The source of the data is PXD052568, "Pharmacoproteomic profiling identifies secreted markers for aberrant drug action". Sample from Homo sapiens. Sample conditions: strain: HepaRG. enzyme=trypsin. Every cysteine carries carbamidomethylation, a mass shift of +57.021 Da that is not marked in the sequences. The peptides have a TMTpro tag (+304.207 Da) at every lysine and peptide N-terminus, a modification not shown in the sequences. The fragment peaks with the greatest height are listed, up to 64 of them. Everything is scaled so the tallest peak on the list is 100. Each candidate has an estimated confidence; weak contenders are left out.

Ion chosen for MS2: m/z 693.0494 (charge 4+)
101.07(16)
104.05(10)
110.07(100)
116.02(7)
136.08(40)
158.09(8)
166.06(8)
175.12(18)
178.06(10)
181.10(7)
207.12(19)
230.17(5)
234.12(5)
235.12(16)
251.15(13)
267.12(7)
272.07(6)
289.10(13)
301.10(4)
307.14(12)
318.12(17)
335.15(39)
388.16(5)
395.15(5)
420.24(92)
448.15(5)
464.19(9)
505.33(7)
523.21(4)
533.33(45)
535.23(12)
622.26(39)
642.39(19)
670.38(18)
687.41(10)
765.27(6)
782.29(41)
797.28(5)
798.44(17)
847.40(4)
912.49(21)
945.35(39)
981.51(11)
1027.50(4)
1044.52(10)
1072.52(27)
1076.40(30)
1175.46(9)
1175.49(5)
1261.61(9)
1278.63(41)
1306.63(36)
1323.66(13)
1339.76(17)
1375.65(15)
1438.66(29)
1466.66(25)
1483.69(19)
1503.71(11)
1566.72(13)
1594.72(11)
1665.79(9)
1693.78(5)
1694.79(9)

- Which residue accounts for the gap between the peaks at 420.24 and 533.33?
  Spacing 113.09 -> leucine or isoleucine (L/I), residue mass 113.08.

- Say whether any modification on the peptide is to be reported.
  No, there is none to report.

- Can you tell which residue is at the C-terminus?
  R = arginine.

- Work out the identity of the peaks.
  101.07 Q immonium; 104.05 M immonium; 110.07 H immonium; 136.08 Y immonium; 158.09 y1-NH3; 175.12 y1; 207.12 int PH-CO; 235.12 int PH; 251.15 int LH; 289.10 int CQ; 318.12 y2-NH3; 335.15 y2; 388.16 int CQV; 395.15 int CPH; 420.24 b1; 448.15 int CSAE; 464.19 y3; 505.33 a2; 523.21 int PHCQ; 533.33 b2; 535.23 y4; 622.26 y5; 642.39 a3; 670.38 b3; 765.27 y6-NH3; 782.29 y6; 798.44 b4; 847.40 b11²⁺; 912.49 b5; 945.35 y7; 1044.52 a6; 1072.52 b6; 1076.40 y8; 1175.46 y9; 1278.63 a8; 1306.63 b8; 1438.66 a9; 1466.66 b9; 1566.72 a10; 1594.72 b10; 1665.79 a11; 1693.78 b11; 1694.79 b11 iso1

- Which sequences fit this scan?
  DLHQNCPHCQVMYCSAECR [99%]

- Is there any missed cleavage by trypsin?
  Zero missed sites.

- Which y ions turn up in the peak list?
  y1, y2, y3, y4, y5, y6, y7, y8 and y9.

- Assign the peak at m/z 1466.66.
  The signal at m/z 1466.66 corresponds to b9, namely the first 9 residues (DLHQNCPHC), charge 1+.